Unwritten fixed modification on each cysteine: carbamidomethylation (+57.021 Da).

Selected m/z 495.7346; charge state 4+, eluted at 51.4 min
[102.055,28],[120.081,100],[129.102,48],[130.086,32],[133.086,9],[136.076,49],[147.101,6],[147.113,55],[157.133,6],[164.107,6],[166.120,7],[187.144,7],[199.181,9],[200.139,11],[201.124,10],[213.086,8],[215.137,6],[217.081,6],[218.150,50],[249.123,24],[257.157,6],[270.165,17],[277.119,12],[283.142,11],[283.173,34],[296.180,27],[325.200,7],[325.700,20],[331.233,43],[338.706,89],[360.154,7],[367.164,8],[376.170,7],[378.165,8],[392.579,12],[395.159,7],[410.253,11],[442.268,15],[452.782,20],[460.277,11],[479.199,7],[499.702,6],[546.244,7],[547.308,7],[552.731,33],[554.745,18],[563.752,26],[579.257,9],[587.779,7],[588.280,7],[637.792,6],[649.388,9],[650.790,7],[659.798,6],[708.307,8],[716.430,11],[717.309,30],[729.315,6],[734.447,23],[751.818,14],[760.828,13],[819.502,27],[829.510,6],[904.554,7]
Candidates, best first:
1. TISDGISGSGGDDRDSEIAK [good, 90%]
Mods: none | Error: +0.7 ppm | Cleavages seen: 7 of 19 | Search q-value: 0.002 | Protein's organism: Arabidopsis thaliana | Observed mass: 1978.909 Da
Identified fragments:
[102.055,28] imm(E),[120.081,100] ?,[129.102,48] y1-H2O+,[130.086,32] y1-NH3+,[133.086,9] ?,[136.076,49] ?,[147.101,6] ?,[147.113,55] y1+,[157.133,6] ?,[164.107,6] ?,[166.120,7] y3++,[187.144,7] a2+,[199.181,9] ?,[200.139,11] y2-H2O+,[201.124,10] y2-NH3+,[213.086,8] ?,[215.137,6] b2+,[217.081,6] ?,[218.150,50] y2+,[249.123,24] ?,[257.157,6] ?,[270.165,17] ?,[277.119,12] ?,[283.142,11] ?,[283.173,34] ?,[296.180,27] ?,[325.200,7] ?,[325.700,20] ?,[331.233,43] y3+,[338.706,89] ?,[360.154,7] ?,[367.164,8] ?,[376.170,7] ?,[378.165,8] ?,[392.579,12] ?,[395.159,7] ?,[410.253,11] ?,[442.268,15] y4-H2O+,[452.782,20] ?,[460.277,11] y4+,[479.199,7] ?,[499.702,6] ?,[546.244,7] ?,[547.308,7] y5+,[552.731,33] ?,[554.745,18] ?,[563.752,26] ?,[579.257,9] ?,[587.779,7] ?,[588.280,7] ?,[637.792,6] ?,[649.388,9] ?,[650.790,7] b14-H2O++,[659.798,6] b14++,[708.307,8] b15-H2O++,[716.430,11] ?,[717.309,30] b15++,[729.315,6] ?,[734.447,23] ?,[751.818,14] b16-H2O++,[760.828,13] b16++,[819.502,27] ?,[829.510,6] ?,[904.554,7] ?

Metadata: The sample is from Arabidopsis thaliana. Experimental condition: material: anthers; time: flower stage 12-15; genotype: QQS overexpression (35S:QQS-Flag); extract: anti-FLAG immunoprecipitation. The digestion used trypsin. Note that the data were acquired on LTQ with HCD fragmentation.